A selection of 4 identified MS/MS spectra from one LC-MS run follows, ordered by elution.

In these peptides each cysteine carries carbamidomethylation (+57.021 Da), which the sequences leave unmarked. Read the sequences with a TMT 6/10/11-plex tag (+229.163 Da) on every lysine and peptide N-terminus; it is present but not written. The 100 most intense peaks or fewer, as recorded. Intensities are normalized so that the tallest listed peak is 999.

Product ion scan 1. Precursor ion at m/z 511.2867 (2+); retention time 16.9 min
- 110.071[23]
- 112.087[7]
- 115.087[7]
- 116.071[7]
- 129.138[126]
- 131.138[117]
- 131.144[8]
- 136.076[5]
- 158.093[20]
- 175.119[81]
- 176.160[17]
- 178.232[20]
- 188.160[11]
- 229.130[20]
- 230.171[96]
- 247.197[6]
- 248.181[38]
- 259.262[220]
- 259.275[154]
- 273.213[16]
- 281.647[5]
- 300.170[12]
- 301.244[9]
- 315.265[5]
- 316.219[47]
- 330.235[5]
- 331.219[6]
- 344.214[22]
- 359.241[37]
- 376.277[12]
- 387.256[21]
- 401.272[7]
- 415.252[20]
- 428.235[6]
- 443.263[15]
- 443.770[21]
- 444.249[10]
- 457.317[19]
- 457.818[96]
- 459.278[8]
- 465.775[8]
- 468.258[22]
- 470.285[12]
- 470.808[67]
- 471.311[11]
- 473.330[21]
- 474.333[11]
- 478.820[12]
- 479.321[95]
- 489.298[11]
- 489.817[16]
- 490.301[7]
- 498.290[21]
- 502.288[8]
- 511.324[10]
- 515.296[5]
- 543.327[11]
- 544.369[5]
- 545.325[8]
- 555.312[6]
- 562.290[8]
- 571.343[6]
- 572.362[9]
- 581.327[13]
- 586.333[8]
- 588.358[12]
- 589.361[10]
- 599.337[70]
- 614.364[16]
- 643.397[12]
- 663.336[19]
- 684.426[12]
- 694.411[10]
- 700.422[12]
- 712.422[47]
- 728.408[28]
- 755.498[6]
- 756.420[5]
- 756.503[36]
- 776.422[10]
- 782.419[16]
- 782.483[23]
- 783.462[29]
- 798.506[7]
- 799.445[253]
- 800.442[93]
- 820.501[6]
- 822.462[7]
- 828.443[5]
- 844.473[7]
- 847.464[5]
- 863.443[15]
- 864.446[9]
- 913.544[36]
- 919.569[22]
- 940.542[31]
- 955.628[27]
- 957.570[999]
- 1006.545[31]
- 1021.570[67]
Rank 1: NAM[Oxidation]TLAR
Certainty: fairly confident, 90%
Molecular formula: C39[13C]4H77N12[15N]O13S
Monoisotopic mass: 1020.5589 Da
Precursor mass error: -0.1 ppm
Precursor neutral mass: 1020.559 Da
Assigned peaks:
129.138  tag reporter
131.138  tag reporter
230.171  whole tag
175.119  y_1+
599.337  b_4-CH4SO+
1021.570  precursor+
316.219  a_1+
712.422  b_5-CH4SO+
359.241  y_3+
783.462  b_6-CH4SO+
344.214  b_1+
387.256  a_2+
498.290  b_3-CH4SO+
158.093  y_1-NH3+
229.130  y_2-NH3+
415.252  b_2+
663.336  b_4+
614.364  y_6-CH4SO+
443.263  y_4-NH3+
543.327  y_5-CH4SO+
776.422  b_5+
502.288  precursor-H2O++
562.290  b_3+
131.144  tag reporter
112.087  R-NH3 immonium
847.464  b_6+

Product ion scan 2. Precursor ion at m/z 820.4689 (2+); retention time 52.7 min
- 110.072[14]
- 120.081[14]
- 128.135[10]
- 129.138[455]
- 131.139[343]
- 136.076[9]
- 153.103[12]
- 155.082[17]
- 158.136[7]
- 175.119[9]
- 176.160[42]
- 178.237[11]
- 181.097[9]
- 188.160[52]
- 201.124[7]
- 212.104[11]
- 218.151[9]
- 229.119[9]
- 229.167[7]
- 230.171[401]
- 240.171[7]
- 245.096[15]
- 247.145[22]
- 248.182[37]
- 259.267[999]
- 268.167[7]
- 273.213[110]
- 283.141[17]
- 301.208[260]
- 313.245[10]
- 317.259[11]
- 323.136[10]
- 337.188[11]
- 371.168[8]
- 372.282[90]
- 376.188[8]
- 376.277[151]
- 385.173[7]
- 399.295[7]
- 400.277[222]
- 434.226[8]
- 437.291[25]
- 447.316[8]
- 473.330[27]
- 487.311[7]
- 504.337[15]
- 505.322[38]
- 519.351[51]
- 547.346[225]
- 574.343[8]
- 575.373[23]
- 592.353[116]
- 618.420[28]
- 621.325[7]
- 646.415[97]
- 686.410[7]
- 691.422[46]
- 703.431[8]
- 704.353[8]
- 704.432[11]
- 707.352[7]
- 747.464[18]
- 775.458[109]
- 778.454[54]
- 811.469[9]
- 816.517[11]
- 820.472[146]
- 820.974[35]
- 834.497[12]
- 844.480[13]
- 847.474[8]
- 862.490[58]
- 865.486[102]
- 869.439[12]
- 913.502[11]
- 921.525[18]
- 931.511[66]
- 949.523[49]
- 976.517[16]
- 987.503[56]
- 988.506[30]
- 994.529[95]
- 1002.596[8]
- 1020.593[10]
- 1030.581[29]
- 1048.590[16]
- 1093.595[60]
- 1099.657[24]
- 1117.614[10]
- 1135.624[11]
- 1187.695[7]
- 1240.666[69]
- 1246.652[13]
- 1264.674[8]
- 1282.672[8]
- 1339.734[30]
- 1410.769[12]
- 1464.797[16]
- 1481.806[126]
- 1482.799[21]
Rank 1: AVFVESSVSEK
Certainty: confident, 99%
Molecular formula: C68[13C]8H124N14[15N]2O23
Monoisotopic mass: 1638.9234 Da
Precursor mass error: -0.1 ppm
Precursor neutral mass: 1638.923 Da
Assigned peaks:
129.138  tag reporter
230.171  whole tag
131.139  tag reporter
301.208  b_1+
547.346  b_3+
400.277  b_2+
376.277  y_1+
820.472  precursor++
592.353  y_3+
273.213  a_1+
775.458  b_5+
865.486  y_6+
646.415  b_4+
994.529  y_7+
372.282  a_2+
1240.666  y_9+
931.511  b_7-H2O+
1093.595  y_8+
862.490  b_6+
778.454  y_5+
519.351  a_3+
949.523  b_7+
691.422  y_4+
505.322  y_2+
820.974  precursor++ M+1
1339.734  y_10+
1030.581  b_8-H2O+
618.420  a_4+
247.145  internal VF
747.464  a_5+
921.525  a_7+
976.517  y_7-H2O+
1048.590  b_8+
120.081  F immonium
844.480  b_6-H2O+
1246.652  b_10-H2O+
834.497  a_6+
1135.624  b_9+
1020.593  a_8+
128.135  tag reporter
1117.614  b_9-H2O+
811.469  precursor-H2O++
229.119  internal VE
574.343  y_3-H2O+
376.188  internal FVE
847.474  y_6-H2O+
1264.674  b_10+
201.124  internal VE-CO
487.311  y_2-H2O+

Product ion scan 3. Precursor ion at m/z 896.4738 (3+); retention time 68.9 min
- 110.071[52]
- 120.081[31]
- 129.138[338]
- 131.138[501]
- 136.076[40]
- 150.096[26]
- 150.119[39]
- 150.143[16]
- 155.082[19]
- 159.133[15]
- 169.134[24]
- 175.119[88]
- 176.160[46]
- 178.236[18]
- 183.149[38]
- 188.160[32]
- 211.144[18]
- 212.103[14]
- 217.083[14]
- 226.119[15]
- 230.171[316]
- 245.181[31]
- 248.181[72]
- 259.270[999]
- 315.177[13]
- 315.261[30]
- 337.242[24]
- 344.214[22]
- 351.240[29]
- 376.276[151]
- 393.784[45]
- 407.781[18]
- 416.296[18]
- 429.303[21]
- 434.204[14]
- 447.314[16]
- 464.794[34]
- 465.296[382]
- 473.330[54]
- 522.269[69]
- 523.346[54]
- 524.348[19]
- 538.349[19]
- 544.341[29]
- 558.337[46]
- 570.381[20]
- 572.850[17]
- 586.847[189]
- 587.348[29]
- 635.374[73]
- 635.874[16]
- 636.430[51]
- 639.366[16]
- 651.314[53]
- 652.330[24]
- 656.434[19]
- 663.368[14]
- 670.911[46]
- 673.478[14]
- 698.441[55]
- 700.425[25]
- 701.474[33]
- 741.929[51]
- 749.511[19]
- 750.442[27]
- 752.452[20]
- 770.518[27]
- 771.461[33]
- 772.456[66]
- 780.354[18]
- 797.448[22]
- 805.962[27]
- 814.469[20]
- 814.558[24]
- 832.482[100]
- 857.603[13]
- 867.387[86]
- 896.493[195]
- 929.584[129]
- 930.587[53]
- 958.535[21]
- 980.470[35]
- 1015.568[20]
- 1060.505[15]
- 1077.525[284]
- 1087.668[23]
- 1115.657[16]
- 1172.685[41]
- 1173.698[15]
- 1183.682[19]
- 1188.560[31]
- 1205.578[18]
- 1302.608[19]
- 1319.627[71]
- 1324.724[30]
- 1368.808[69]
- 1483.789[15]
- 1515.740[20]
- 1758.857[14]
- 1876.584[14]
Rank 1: NKIDWGPVNQPISEEAFER
Certainty: confident, 99%
Molecular formula: C115[13C]8H189N29[15N]2O36
Monoisotopic mass: 2686.4121 Da
Precursor mass error: -4.6 ppm
Precursor neutral mass: 2686.400 Da
Assigned peaks:
131.138  tag reporter
465.296  b_4++
129.138  tag reporter
230.171  whole tag
1077.525  y_9+
586.847  b_6++
929.584  b_4+
175.119  y_1+
867.387  y_7+
635.374  b_7++
1319.627  y_11+
1368.808  b_8+
522.269  y_4+
772.456  internal KIDW
930.587  b_4+ M+1
651.314  y_5+
741.929  b_9++
558.337  b_5++
1172.685  b_6+
980.470  y_8+
701.474  b_2+
1188.560  y_10-NH3+
120.081  F immonium
351.240  b_2++
587.348  b_6++ M+1
805.962  b_10++
814.558  b_3+
1087.668  a_5+
797.448  b_10-NH3++
344.214  b_1+
1515.740  y_13+
1302.608  y_11-NH3+
1205.578  y_10+
780.354  y_6+
407.781  b_3++
1115.657  b_5+
635.874  b_7++ M+1
1060.505  y_9-NH3+
226.119  y_3++
1173.698  b_6+ M+1
673.478  a_2+
434.204  y_3-NH3+
1758.857  y_15+

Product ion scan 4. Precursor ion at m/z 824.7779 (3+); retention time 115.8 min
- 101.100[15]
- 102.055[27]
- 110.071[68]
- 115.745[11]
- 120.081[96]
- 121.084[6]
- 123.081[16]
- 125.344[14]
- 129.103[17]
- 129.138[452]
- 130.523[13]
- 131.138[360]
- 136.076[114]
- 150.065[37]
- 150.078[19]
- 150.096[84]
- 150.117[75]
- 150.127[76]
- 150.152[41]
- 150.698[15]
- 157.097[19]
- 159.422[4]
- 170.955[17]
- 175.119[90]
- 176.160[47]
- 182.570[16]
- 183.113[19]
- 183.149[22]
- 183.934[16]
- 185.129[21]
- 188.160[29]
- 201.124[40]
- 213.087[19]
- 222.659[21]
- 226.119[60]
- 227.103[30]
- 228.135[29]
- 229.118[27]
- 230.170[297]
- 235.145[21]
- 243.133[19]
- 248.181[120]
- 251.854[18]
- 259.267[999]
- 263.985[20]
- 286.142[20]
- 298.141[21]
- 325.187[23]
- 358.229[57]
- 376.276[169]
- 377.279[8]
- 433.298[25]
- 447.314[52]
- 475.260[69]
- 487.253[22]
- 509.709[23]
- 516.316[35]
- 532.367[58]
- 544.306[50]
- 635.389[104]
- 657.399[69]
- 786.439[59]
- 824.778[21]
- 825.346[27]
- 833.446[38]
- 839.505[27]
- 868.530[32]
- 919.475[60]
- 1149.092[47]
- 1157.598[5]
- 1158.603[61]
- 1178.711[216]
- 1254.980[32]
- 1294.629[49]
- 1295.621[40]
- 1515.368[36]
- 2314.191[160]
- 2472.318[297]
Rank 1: GAWLEYETDAKDVVYVR
Certainty: fairly confident, 90%
Molecular formula: C108[13C]8H176N24[15N]2O33
Monoisotopic mass: 2471.3102 Da
Precursor mass error: +0.7 ppm
Precursor neutral mass: 2471.312 Da
Assigned peaks:
129.138  tag reporter
131.138  tag reporter
230.170  whole tag
2472.318  precursor+
1178.711  y_8+
136.076  Y immonium
635.389  y_5+
175.119  y_1+
657.399  b_4+
919.475  b_12++
786.439  b_5+
358.229  b_2+
544.306  b_3+
1294.629  b_9+
1295.621  b_9+ M+1
516.316  a_3+
102.055  E immonium
824.778  precursor+++

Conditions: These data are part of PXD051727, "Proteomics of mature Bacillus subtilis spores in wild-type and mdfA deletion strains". Taxonomy: Bacillus subtilis PY79. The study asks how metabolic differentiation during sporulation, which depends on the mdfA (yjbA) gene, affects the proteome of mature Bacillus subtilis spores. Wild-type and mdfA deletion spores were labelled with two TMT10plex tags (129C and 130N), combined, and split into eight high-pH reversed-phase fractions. The proteins had been digested by trypsin. Instrument = Orbitrap Fusion.